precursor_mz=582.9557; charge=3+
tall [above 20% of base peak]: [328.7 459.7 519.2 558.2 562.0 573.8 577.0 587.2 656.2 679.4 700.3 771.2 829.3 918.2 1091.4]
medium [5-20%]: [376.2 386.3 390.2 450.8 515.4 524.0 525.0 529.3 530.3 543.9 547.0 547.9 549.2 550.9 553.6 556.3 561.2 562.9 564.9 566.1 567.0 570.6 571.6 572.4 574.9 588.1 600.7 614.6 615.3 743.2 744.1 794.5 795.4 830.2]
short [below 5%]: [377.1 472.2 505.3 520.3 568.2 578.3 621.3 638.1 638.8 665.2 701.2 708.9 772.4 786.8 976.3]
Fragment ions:
328.7	y5++
386.3	y6++
450.8	y7-H2O++
459.7	y7++
472.2	b2
519.2	y4
520.3	y4 isotope
524.0	y8++
577.0	precursor-H2O+++
587.2	b3
588.1	b3 isotope
615.3	b8++
656.2	y5
679.4	b9++
700.3	b4
701.2	b4 isotope
743.2	b10++
771.2	y6
772.4	y6 isotope
786.8	b11++
829.3	b5
830.2	b5 isotope
918.2	y7
976.3	b6
1091.4	b7
Candidate: [TMT6plex]-LEDLEFDHEQSR
Probability correct: 0.99
Lower-ranked matches: none
Modified residues: a TMT 6/10/11-plex tag on the N-terminus | Theoretical neutral mass: 1745.8423 Da | Precursor error: +1.7 ppm | Matched intensity: 60% | Cleavages seen: 10 of 11 | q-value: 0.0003 | Species: Mus musculus | Residues whose order the peaks leave open: L1-E2

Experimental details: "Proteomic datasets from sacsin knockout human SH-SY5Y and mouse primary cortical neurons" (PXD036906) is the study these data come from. The biological material was derived from Mus musculus. enzyme=trypsin. Fragmentation technique: CID. The fragment scans are low resolution (about ±0.5 m/z).